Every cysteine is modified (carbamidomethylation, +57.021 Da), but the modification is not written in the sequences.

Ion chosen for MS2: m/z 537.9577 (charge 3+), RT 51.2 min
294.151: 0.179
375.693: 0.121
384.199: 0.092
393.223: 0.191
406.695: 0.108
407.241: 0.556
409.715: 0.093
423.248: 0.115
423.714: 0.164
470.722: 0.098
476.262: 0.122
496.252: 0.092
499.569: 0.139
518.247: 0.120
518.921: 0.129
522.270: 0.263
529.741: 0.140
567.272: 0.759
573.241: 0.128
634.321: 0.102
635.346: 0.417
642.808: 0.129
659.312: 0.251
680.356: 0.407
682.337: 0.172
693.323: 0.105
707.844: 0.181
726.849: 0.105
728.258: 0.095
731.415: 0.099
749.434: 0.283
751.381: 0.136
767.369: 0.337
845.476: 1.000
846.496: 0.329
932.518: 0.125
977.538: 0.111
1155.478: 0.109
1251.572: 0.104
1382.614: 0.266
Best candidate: HGVLCISPLLEAFR - 0.99
Mass error: -5.6 ppm
Measured neutral mass: 1610.851 Da
Residues whose order the peaks leave open: H1-V3, P8-L9, A12-R14
Peak annotations:
y3	393.22
y4	522.27
y5	635.35
y7	845.48
y7++	423.25
y8	932.52
b3	294.15
b4	407.24
b5	567.27
b6	680.36
b7++	384.20
b9	977.54
y6-NH3	731.42
b8-H2O++	423.71

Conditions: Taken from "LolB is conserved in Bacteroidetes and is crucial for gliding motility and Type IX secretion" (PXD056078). The specimen is from Flavobacterium johnsoniae. Proteins were subjected to digestion with trypsin. Acquisition instrument: timsTOF Pro.